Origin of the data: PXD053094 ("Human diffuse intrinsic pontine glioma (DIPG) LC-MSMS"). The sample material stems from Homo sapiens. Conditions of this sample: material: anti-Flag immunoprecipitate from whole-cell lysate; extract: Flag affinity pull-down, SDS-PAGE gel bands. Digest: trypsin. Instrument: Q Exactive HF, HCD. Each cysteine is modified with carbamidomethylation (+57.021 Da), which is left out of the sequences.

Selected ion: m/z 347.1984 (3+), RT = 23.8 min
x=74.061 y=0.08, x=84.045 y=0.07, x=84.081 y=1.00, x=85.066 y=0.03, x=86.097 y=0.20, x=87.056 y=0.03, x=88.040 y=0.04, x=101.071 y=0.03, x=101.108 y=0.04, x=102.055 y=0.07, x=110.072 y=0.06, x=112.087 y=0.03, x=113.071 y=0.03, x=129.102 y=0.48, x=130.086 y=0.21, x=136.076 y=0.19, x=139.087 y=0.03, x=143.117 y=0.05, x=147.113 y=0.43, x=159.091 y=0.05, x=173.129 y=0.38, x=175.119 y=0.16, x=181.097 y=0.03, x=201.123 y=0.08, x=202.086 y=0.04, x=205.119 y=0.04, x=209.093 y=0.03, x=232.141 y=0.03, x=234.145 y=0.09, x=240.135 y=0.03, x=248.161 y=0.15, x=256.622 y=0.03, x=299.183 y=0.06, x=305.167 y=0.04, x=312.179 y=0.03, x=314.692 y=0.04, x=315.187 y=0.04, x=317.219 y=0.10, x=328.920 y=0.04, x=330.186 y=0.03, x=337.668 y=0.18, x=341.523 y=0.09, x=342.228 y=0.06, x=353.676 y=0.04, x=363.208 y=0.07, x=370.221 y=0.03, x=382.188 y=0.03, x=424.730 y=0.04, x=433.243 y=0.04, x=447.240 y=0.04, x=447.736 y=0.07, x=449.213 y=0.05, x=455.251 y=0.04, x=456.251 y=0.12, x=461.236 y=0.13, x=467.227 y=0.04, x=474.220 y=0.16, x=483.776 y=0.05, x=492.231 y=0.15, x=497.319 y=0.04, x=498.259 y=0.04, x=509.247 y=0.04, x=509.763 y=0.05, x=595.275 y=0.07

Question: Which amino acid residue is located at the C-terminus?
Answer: Lysine, i.e. K.

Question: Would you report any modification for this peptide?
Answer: Yes. To report: deamidation on N5.

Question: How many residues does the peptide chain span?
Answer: The peptide is 8 residues long.

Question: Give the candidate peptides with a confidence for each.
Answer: KWHRN[Deamidated]GIK
Probability: 0.90

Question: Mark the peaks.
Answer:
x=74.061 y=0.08 [y1++], x=84.045 y=0.07 [unknown], x=84.081 y=1.00 [imm K-NH3], x=85.066 y=0.03 [unknown], x=86.097 y=0.20 [imm L/I], x=87.056 y=0.03 [unknown], x=88.040 y=0.04 [unknown], x=101.071 y=0.03 [unknown], x=101.108 y=0.04 [a1], x=102.055 y=0.07 [unknown], x=110.072 y=0.06 [imm H], x=112.087 y=0.03 [imm R-NH3], x=113.071 y=0.03 [unknown], x=129.102 y=0.48 [y1-H2O], x=130.086 y=0.21 [y1-NH3], x=136.076 y=0.19 [unknown], x=139.087 y=0.03 [unknown], x=143.117 y=0.05 [unknown], x=147.113 y=0.43 [y1], x=159.091 y=0.05 [imm W], x=173.129 y=0.38 [unknown], x=175.119 y=0.16 [unknown], x=181.097 y=0.03 [unknown], x=201.123 y=0.08 [unknown], x=202.086 y=0.04 [unknown], x=205.119 y=0.04 [unknown], x=209.093 y=0.03 [unknown], x=232.141 y=0.03 [unknown], x=234.145 y=0.09 [unknown], x=240.135 y=0.03 [unknown], x=248.161 y=0.15 [unknown], x=256.622 y=0.03 [unknown], x=299.183 y=0.06 [unknown], x=305.167 y=0.04 [unknown], x=312.179 y=0.03 [unknown], x=314.692 y=0.04 [unknown], x=315.187 y=0.04 [b2], x=317.219 y=0.10 [y3], x=328.920 y=0.04 [unknown], x=330.186 y=0.03 [unknown], x=337.668 y=0.18 [unknown], x=341.523 y=0.09 [precursor-NH3+++], x=342.228 y=0.06 [unknown], x=353.676 y=0.04 [b5-NH3++], x=363.208 y=0.07 [y6++], x=370.221 y=0.03 [unknown], x=382.188 y=0.03 [b6-NH3++], x=424.730 y=0.04 [unknown], x=433.243 y=0.04 [unknown], x=447.240 y=0.04 [b7++], x=447.736 y=0.07 [y7-NH3++], x=449.213 y=0.05 [unknown], x=455.251 y=0.04 [unknown], x=456.251 y=0.12 [y7++], x=461.236 y=0.13 [unknown], x=467.227 y=0.04 [unknown], x=474.220 y=0.16 [unknown], x=483.776 y=0.05 [unknown], x=492.231 y=0.15 [unknown], x=497.319 y=0.04 [unknown], x=498.259 y=0.04 [unknown], x=509.247 y=0.04 [unknown], x=509.763 y=0.05 [unknown], x=595.275 y=0.07 [int. WHRN[Deamidated]]

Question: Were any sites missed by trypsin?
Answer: The sequence shows 2: after K1 and R4.

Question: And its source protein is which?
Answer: Large ribosomal subunit protein eL29 (RPL29, P47914), residues 15 to 22.